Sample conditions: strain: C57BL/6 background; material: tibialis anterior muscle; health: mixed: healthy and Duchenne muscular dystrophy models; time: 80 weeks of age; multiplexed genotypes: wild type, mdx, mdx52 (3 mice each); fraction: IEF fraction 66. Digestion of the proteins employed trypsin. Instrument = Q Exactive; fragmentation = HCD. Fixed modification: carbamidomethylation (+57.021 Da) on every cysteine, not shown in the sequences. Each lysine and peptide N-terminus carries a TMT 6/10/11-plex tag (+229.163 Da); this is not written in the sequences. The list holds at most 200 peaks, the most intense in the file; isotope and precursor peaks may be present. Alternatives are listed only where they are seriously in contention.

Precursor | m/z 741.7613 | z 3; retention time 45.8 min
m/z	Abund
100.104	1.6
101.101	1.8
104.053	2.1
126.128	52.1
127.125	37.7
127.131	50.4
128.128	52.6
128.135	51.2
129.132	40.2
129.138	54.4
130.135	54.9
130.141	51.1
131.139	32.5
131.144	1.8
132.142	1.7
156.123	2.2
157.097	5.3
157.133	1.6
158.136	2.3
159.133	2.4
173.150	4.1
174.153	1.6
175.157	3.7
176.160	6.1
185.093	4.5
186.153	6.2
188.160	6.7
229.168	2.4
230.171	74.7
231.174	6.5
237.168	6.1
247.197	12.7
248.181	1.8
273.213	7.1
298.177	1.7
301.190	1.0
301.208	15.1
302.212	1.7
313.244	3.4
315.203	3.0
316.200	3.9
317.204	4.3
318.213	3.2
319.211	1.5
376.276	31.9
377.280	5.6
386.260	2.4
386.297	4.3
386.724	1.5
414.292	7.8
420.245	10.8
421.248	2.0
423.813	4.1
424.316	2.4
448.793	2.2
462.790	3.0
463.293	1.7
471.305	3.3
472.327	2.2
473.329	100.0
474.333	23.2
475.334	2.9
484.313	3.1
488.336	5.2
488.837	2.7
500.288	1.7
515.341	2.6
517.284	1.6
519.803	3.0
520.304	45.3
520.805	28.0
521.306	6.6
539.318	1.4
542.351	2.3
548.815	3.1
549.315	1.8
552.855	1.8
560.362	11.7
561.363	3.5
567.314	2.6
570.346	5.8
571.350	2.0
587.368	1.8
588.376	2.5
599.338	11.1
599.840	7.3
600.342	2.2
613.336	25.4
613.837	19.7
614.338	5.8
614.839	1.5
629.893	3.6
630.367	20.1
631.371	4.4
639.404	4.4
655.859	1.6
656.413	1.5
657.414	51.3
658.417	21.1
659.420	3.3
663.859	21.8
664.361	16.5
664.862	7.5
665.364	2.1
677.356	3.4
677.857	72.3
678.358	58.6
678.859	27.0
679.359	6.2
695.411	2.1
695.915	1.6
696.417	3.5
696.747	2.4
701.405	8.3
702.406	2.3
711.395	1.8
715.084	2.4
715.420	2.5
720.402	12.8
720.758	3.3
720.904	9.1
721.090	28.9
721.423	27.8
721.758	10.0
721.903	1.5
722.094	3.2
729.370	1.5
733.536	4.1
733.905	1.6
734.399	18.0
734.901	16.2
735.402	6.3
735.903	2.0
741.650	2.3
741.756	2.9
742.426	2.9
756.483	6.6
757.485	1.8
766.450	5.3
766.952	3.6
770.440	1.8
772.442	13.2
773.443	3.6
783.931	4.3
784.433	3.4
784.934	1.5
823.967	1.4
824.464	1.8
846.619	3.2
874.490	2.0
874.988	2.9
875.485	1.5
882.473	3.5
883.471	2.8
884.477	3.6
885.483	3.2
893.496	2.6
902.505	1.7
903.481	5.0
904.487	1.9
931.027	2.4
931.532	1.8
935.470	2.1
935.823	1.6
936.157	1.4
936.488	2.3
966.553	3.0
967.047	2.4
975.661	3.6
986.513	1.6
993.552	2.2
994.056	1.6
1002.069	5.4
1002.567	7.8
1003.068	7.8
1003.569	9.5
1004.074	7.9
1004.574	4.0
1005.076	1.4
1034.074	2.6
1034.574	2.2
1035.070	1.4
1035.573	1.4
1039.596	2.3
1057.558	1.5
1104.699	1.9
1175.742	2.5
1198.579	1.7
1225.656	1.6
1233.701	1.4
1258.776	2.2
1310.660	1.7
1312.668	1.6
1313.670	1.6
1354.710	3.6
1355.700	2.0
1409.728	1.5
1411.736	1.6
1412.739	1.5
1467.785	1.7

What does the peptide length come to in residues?
Its length is 13 residues.

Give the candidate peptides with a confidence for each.
W(+3.99)FKDGEEIVPSPK [0.90]

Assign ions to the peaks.
126.128 reporter | 127.125 reporter | 127.131 reporter | 128.128 reporter | 128.135 reporter | 129.132 reporter | 129.138 reporter | 130.135 reporter | 130.141 reporter | 131.139 reporter | 131.144 reporter | 132.142 reporter isotope | 157.097 int(PS-28) | 185.093 int(PS) | 230.171 cleaved tag | 231.174 cleaved tag isotope | 237.168 y2^2+ | 376.276 y1 | 377.280 y1 isotope | 420.245 b1 | 421.248 b1 isotope | 462.790 b3^2+ | 463.293 b3^2+ isotope | 473.329 y2 | 474.333 y2 isotope | 475.334 y2 2nd isotope | 520.304 b4^2+ | 520.805 b4^2+ isotope | 521.306 b4^2+ 2nd isotope | 539.318 a2 | 542.351 y3-18 | 548.815 b5^2+ | 549.315 b5^2+ isotope | 560.362 y3 | 561.363 y3 isotope | 567.314 b2 | 613.336 b6^2+ | 613.837 b6^2+ isotope | 614.338 b6^2+ 2nd isotope | 614.839 b6^2+ 3rd isotope | 639.404 y4-18 | 657.414 y4 | 658.417 y4 isotope | 659.420 y4 2nd isotope | 677.857 b7^2+ | 678.358 b7^2+ isotope | 678.859 b7^2+ 2nd isotope | 679.359 b7^2+ 3rd isotope | 734.399 b8^2+ | 734.901 b8^2+ isotope | 735.402 b8^2+ 2nd isotope | 735.903 b8^2+ 3rd isotope | 741.756 precursor^3+ | 756.483 y5 | 757.485 y5 isotope | 783.931 b9^2+ | 784.433 b9^2+ isotope | 784.934 b9^2+ 2nd isotope | 1039.596 b4 | 1225.656 b6 | 1354.710 b7 | 1467.785 b8

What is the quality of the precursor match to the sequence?
Computed m/z 741.7591, giving +2.9 ppm error.

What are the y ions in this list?
y1, y2, y3, y4 and y5.